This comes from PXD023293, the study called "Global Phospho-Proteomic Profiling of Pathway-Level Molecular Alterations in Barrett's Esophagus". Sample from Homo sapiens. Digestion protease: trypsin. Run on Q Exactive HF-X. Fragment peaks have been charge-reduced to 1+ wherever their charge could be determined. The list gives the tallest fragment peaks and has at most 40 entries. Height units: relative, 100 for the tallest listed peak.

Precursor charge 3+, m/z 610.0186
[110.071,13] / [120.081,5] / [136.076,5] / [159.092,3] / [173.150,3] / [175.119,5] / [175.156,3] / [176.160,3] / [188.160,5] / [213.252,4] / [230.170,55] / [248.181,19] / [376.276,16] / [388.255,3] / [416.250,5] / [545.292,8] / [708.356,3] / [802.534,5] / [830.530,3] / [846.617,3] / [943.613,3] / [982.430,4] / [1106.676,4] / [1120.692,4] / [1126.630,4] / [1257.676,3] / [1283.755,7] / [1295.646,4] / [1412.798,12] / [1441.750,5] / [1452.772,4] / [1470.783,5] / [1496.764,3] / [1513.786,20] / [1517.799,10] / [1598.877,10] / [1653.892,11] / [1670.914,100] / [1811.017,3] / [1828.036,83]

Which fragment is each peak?
y1+ +K[TMT6plex] (376.276) | y3+ +LK[TMT6plex] (846.617) | y5+ +C[Carbamidomethyl]N (1120.692) | y6+ +Y (1283.755) | y7+ +E (1412.798) | b1+ +[TMT6plex]-W (416.250) | b2+ +E (545.292) | b3+ +Y (708.356) | b5+ +C[Carbamidomethyl]N (982.430) | b7+ +LK[TMT6plex] (1452.772) | a1+ (388.255) | precursor+ (1828.036) | imm Y (136.076) | imm W (159.092) | intact tag (230.170)

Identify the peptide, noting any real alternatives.
[TMT6plex]-WEYC[Carbamidomethyl]NLK[TMT6plex]K[TMT6plex]
How sure: very high, 99%
Runners-up: nothing close

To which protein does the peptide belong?
Plasminogen (PLG, P00747), residues 446 to 453.